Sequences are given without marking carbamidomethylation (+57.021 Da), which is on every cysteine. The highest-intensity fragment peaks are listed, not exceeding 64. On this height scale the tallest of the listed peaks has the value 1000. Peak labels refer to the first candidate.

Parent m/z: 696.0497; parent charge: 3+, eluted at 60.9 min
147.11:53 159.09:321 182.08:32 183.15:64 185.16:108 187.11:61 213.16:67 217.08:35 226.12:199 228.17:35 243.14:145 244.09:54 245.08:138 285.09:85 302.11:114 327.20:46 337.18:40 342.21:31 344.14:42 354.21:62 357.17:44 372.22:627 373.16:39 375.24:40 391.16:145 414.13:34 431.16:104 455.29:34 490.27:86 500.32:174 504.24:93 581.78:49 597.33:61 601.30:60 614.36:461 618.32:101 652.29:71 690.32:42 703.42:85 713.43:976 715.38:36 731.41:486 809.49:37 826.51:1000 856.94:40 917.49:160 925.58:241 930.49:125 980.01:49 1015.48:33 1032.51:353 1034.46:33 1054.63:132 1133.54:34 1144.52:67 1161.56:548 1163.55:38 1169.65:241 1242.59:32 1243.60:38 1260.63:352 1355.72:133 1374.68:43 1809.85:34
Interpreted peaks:
y1 +K: 147.11
y3 +PQ: 372.22
y4 +K: 500.32
y5 +N: 614.36
y6 +V: 713.43
y7 +I: 826.51
y8 +V: 925.58
y9 +E: 1054.63
y10 +D: 1169.65
y11 +W: 1355.72
b2 +KV: 228.17
b3 +F: 375.24
b4 +D: 490.27
b5 +Q: 618.32
b6 +I: 731.41
b7 +W: 917.49
b8 +D: 1032.51
b9 +E: 1161.56
b10 +V: 1260.63
y3-H2O: 354.21
y5-NH3: 597.33
y7-NH3: 809.49
b5-NH3: 601.30
b8-NH3: 1015.48
b10-NH3: 1243.60
a6: 703.42
internal-VI-CO: 185.16
internal-VI: 213.16
internal-DE-CO: 217.08
internal-PQ: 226.12
internal-NK: 243.14
internal-DQ: 244.09
internal-DE: 245.08
internal-WD: 302.11
internal-IVN: 327.20
internal-DEV: 344.14
internal-DQI: 357.17
internal-FDQ: 391.16
internal-WDE: 431.16
internal-IVNK: 455.29
internal-FDQI: 504.24
imm. W: 159.09
Interpretation: KVFDQIWDEVIVNKPQK
Chance of being right: 0.99
PTMs: none
Molecular formula: C97H152N24O27
Monoisotopic mass: 2085.1259 Da
Precursor mass error: +0.7 ppm
Explained intensity: 88%
Bonds covered: 14 of 16
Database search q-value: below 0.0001
Protein match: KTI12 protein (SMACR_02247, A0A8S8ZEA6)
Protein positions: 278-294
Species: Sordaria macrospora
Precursor neutral mass: 2085.127 Da
Order not shown by the fragments: K1-V2, P15-Q16

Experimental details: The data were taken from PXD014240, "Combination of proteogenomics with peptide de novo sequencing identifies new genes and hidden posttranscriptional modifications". Organism(s): Sordaria macrospora. Recorded for this sample: strain: R19027 (wild type); genotype: wild type; genome: PRJNA391581; material: mycelium; time: 7 days; medium: BMM liquid medium; method: trypsin digestion, pH 8. The peptides come from proteins digested with trypsin.